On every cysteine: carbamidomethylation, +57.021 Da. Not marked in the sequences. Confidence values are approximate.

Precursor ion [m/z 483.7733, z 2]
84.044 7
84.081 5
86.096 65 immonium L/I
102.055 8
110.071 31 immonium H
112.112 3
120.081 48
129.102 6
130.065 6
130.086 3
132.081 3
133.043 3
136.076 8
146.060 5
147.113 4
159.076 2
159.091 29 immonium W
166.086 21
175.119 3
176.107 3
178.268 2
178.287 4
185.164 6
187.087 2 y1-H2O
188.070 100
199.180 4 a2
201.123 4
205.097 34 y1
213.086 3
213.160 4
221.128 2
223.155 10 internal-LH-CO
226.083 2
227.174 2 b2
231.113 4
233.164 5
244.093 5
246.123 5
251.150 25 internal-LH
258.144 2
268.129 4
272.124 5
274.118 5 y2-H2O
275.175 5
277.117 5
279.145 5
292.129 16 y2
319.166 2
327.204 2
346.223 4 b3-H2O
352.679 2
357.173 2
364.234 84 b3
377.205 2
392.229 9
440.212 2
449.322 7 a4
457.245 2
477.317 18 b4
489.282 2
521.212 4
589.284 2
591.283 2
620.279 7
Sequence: ILHLPTSW
Estimated probability: 0.95
Calculated mass: 965.5335 Da | Explained intensity: 49% | From protein: Dipeptidyl peptidase 1 (CTSC, P53634) | Location: 228-235 | Organism: Homo sapiens | Neutral mass: 965.532 Da | Residues the ladder does not order: P5-T6

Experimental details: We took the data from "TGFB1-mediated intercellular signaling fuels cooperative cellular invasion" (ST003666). The sample was obtained from Homo sapiens. Experimental condition: material: conditioned medium; strain: follower subpopulation. The proteins underwent trypsin digestion. Note that the data were acquired on Thermo Orbitrap Fusion Lumos Tribrid with HCD fragmentation.